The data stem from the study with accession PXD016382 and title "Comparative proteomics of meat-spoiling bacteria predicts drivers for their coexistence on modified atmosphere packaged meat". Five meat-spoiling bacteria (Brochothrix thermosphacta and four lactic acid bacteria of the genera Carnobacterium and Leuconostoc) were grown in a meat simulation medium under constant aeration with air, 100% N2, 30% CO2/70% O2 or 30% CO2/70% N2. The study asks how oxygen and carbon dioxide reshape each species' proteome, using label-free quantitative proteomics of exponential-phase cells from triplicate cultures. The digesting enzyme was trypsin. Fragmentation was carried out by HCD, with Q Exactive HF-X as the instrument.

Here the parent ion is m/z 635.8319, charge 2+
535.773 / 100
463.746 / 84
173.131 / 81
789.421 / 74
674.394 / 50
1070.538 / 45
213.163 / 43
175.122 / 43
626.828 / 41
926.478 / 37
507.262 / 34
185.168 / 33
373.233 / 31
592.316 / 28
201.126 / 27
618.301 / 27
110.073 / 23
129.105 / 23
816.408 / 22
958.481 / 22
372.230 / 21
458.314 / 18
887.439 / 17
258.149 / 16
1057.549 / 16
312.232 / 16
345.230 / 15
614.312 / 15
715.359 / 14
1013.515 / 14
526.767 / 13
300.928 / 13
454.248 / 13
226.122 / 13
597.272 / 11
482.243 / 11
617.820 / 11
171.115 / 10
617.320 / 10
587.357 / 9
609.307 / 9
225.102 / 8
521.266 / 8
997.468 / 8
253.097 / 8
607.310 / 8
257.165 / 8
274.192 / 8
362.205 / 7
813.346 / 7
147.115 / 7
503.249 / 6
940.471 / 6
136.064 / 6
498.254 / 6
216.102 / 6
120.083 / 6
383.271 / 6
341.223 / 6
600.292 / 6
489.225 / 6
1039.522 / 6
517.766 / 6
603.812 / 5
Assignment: SLGSHDSEIAVR
Probability: 99%
Precursor error: +14.1 ppm | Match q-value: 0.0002
Ion assignments:
imm(H)	110.073
internal LG	171.115
a2	173.131
y1	175.122
b2	201.126
internal SH	225.102
internal HD	253.097
y2-NH3	257.165
b3	258.149
y2	274.192
y3	345.230
a5	454.248
y4	458.314
y8²⁺	463.746
b5	482.243
y9-H2O²⁺	498.254
y9²⁺	507.262
y10-H2O²⁺	526.767
y10²⁺	535.773
y5	587.357
y11²⁺	592.316
b6	597.272
prec-H2O²⁺	626.828
y6	674.394
y7	789.421
b8	813.346
y8	926.478
b10	997.468
y9	1013.515
y10	1070.538